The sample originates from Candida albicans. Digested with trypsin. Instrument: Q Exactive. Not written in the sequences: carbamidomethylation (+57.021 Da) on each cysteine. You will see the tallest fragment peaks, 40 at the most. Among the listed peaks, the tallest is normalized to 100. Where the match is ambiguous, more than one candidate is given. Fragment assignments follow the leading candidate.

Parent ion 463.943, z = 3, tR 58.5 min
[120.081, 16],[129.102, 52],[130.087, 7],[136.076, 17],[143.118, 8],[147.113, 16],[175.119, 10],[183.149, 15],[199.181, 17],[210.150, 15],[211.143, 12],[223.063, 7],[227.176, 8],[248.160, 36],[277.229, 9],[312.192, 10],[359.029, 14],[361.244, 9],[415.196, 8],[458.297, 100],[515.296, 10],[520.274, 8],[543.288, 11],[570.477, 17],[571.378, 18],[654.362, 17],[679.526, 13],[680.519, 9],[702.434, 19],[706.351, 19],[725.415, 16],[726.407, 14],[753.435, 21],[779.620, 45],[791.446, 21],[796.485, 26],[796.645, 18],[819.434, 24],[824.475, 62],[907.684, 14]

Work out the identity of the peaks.
y(1)-H2O 129.102
y(1)-NH3 130.087
Imm-Y 136.076
y(1) 147.113
y(2) 248.160
int. PLT 312.192
y(3) 361.244
int. DWI 415.196
y(4) 458.297
b(8)^2 515.296
b(4) 520.274
int. KDWI 543.288
y(5) 571.378
b(5) 706.351
a(6) 791.446
b(6) 819.434

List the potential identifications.
LYKDWIIPLTK
Conf.: 99%

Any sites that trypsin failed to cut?
Cleavage did not occur after K3; the total is 1.